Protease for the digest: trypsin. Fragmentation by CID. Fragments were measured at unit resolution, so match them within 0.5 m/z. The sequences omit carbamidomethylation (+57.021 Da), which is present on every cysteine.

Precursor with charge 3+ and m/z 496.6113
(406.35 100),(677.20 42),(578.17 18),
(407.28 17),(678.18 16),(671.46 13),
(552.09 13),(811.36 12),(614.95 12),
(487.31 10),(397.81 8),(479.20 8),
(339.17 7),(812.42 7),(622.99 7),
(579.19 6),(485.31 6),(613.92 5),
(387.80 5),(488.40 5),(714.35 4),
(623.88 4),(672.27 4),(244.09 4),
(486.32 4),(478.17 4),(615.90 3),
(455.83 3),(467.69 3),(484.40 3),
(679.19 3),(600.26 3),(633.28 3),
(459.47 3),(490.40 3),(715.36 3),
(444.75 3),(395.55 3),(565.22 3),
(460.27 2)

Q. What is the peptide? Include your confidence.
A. HPDIDVPNLQVIK
Confidence: confident, 99%
Not ruled out: nothing close

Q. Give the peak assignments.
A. y(4)++ (244.09); b(6)++ (339.17); b(7)++ (387.80); y(7)++ (406.35); b(8)++ (444.75); y(8)++ (455.83); y(4) (487.31); b(10)++ (565.22); b(5) (578.17); b(5) isotope (579.19); y(5) (600.26); b(11)++ (614.95); b(12)++ (671.46); b(6) (677.20); b(6) isotope (678.18); y(6) (714.35); y(6) isotope (715.36); y(7) (811.36); y(7) isotope (812.42)

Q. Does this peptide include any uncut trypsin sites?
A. Zero missed sites.

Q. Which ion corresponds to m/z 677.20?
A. What appears at m/z 677.20 is b(6), namely the first 6 residues (HPDIDV), charge 1+.

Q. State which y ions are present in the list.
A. y4, y5, y6, y7 and y8.

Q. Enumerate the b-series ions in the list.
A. b5, b6, b7, b8, b10, b11 and b12.